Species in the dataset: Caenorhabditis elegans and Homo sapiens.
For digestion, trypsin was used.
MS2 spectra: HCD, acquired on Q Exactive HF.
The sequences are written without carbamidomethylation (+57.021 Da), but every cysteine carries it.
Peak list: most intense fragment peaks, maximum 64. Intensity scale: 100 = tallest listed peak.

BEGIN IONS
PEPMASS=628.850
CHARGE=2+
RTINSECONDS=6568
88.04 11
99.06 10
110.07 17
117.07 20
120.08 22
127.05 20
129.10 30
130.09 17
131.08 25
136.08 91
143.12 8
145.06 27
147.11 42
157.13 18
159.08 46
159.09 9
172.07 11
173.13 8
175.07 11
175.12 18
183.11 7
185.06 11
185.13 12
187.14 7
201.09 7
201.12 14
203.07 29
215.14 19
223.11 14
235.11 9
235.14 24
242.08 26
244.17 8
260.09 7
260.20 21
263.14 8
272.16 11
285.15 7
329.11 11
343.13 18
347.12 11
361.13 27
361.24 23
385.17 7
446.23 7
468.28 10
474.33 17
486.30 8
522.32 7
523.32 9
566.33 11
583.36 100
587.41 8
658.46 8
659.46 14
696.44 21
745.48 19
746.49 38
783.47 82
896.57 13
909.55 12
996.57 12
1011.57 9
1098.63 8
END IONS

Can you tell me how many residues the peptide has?
12 residues in total.

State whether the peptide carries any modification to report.
No reportable modification.

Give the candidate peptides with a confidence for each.
SASDISLPPLTR
Estimated probability: 0.99
Other contenders: -

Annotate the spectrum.
immonium D 88.04; a2 131.08; b2 159.08; y1 175.12; b4-H2O 343.13; b4 361.13; y4 486.30; y5-NH3 566.33; y5 583.36; y6 696.44; y7 783.47; y8 896.57; y9 1011.57; y10 1098.63
Probable second peptide in the scan: GSDSYSAILTIK (2+), giving b2 145.06; y1 147.11; b3 260.09; y2 260.20; b4 347.12; y3 361.24; y4 474.33; y5 587.41; y7 745.48